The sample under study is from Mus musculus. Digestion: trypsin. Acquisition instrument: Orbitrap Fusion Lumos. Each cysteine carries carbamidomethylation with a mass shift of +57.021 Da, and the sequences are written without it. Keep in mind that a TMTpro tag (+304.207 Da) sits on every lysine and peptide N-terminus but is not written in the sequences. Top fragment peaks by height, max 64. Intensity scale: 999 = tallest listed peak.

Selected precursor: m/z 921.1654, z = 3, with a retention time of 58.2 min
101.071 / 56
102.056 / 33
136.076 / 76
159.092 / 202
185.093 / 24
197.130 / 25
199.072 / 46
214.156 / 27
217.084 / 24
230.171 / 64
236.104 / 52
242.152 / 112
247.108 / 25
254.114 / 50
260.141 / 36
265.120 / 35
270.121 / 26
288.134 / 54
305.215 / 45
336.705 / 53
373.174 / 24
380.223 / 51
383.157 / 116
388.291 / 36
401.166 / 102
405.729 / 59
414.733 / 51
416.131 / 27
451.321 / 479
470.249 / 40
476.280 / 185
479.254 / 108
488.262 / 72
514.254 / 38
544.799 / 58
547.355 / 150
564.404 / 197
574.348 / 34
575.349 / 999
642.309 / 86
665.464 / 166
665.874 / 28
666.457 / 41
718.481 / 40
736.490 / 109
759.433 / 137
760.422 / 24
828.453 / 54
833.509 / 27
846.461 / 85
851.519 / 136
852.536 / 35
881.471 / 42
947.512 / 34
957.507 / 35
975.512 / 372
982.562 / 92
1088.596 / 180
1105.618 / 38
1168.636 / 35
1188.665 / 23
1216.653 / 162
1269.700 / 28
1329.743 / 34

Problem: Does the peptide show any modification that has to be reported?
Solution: No, none to report.

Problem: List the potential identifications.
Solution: GNVPSSELQIYTWMDATLK
Posterior probability: 0.99

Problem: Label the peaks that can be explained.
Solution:
101.071: immonium Q
102.056: immonium E
136.076: immonium Y
159.092: immonium W
185.093: int(PS)
197.130: int(VP)
199.072: int(SE-H2O)
214.156: int(LQ-CO)
217.084: int(SE)
242.152: int(LQ)
247.108: int(YT-H2O)
260.141: int(TW-CO)
265.120: int(YT)
288.134: int(TW)
305.215: whole tag
401.166: int(PSSE)
451.321: y1
476.280: b2
514.254: int(PSSEL)
547.355: a3
564.404: y2
575.349: b3
642.309: int(PSSELQ)
665.464: y3
718.481: y4-H2O
736.490: y4
759.433: b5
828.453: b6-H2O
833.509: y5-H2O
846.461: b6
851.519: y5
947.512: a7
957.507: b7-H2O
975.512: b7
982.562: y6
1088.596: b8
1168.636: y7
1188.665: a9
1216.653: b9
1269.700: y8
1329.743: b10

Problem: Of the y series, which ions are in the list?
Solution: y1, y2, y3, y4, y5, y6, y7 and y8.

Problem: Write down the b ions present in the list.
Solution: b2, b3, b5, b6, b7, b8, b9 and b10.

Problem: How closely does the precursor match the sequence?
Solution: The deviation from the calculated m/z of 921.1624 is +3.3 ppm.

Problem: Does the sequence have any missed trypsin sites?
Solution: No site was missed.